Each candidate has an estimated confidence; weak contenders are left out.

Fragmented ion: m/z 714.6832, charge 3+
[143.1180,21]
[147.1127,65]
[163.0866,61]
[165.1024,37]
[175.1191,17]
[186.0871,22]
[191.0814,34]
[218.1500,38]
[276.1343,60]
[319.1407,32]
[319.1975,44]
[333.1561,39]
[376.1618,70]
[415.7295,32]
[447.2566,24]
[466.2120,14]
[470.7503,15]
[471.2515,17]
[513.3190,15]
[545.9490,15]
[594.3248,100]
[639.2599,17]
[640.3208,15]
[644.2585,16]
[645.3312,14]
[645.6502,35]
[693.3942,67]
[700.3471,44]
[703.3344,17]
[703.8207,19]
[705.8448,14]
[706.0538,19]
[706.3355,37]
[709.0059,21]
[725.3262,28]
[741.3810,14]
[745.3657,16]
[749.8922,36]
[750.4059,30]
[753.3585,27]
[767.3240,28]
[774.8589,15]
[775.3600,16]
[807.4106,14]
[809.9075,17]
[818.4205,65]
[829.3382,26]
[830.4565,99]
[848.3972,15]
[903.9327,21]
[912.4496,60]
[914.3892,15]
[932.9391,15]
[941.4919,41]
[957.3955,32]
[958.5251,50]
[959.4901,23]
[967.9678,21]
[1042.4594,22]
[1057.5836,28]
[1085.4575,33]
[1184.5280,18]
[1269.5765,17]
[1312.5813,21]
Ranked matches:
#1 [+43.0058]-FQGMHGQQQVQHVFQTAK: 80%
Observed mass: 2141.028 Da
Annotated peaks: 147.1127 -> y1 +K | 218.1500 -> y2 +A | 319.1975 -> y3 +T | 447.2566 -> y4 +Q | 594.3248 -> y5 +F | 693.3942 -> y6 +V | 830.4565 -> y7 +H | 415.7295 -> y7(2+) | 1057.5836 -> y9 +VQ | 749.8922 -> y13(2+) | 818.4205 -> y14(2+) +H | 912.4496 -> y16(2+) +GM | 191.0814 -> b1 +[+43.0058]-F | 319.1407 -> b2 +Q | 376.1618 -> b3 +G | 644.2585 -> b5 +MH | 829.3382 -> b7 +GQ | 957.3955 -> b8 +Q | 1085.4575 -> b9 +Q | 1184.5280 -> b10 +V | 1312.5813 -> b11 +Q | 725.3262 -> b12(2+) +H | 774.8589 -> b13(2+) +V | 848.3972 -> b14(2+) +F | 941.4919 -> y8-NH3 | 470.7503 -> y8-H2O(2+) | 741.3810 -> y13-NH3(2+) | 809.9075 -> y14-NH3(2+) | 903.9327 -> y16-NH3(2+) | 967.9678 -> y17-NH3(2+) | 163.0866 -> a1 | 709.0059 -> prec-NH3(3+) | 186.0871 -> internal QG | 276.1343 -> internal FQ | 471.2515 -> y8-H2O(2+) iso1 | 775.3600 -> b13(2+) iso1

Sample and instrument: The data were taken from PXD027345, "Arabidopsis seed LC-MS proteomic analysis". Source organism: Arabidopsis thaliana. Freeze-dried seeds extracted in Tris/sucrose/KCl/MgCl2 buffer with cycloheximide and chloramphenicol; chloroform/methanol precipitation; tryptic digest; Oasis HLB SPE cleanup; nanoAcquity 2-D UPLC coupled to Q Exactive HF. Sample details: strain: Columbia-0; material: germinating seeds; genotype: wild type; extract: total protein, chloroform/methanol precipitation, tryptic digest. Peptides were produced with trypsin as the protease. The measurements used Q Exactive HF as the mass spectrometer and HCD for fragmentation.